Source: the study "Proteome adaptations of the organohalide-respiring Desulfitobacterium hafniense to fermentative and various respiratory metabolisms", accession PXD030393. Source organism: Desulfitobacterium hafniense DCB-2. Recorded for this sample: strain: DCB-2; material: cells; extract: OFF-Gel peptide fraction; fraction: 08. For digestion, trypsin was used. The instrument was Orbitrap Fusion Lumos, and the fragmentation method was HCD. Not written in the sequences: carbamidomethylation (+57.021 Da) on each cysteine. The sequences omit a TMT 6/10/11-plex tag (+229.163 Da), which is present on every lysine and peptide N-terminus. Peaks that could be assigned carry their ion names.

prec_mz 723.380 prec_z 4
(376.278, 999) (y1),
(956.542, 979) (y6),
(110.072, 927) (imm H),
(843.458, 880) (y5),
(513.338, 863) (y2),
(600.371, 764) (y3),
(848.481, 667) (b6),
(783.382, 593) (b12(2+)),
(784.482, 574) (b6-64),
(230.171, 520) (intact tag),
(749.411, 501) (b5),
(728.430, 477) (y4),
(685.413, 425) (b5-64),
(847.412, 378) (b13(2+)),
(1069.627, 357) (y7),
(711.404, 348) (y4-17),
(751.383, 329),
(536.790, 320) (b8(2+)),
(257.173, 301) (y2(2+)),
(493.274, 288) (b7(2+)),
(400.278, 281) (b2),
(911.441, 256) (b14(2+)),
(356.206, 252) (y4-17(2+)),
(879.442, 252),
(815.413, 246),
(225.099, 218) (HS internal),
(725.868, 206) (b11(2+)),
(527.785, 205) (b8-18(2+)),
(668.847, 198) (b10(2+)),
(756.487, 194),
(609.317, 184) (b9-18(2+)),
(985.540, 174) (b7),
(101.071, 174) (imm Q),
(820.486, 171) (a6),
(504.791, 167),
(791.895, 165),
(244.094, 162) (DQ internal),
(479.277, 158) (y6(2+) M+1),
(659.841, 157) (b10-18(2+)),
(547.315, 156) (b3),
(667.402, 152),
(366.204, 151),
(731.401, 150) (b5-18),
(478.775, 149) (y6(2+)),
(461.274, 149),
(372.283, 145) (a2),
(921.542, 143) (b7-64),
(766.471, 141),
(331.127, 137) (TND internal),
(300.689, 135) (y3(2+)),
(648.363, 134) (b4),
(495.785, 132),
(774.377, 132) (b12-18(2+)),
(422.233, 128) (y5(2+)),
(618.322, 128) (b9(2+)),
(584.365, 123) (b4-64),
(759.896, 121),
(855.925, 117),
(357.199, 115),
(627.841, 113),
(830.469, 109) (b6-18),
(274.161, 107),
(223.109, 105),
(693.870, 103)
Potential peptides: {"GLM[+15.9949]TTVHSYTNDQQILDQSHK": "99%"}
Molecular formula: C118[13C]8H202N32[15N]2O41S
Matched intensity: 85%
Bonds covered: 19 of 20
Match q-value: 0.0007
Protein match: Glyceraldehyde-3-phosphate dehydrogenase (Dhaf_2781, B8FX86)
Residues: 173-193